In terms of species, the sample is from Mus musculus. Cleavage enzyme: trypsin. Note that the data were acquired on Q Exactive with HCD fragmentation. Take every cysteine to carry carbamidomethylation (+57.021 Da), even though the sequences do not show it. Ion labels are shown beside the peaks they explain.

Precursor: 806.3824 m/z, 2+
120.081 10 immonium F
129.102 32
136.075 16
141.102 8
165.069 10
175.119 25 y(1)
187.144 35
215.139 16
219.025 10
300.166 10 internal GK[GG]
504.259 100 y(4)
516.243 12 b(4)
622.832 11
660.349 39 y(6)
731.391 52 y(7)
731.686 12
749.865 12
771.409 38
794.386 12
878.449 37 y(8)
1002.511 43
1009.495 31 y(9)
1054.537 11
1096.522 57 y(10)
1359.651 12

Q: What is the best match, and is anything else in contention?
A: SEGK[GG]SMFAGVPTMR
ID confidence: 99%

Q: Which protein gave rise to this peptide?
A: Surfeit locus protein 4 (Surf4, Q64310), residues 136 to 149.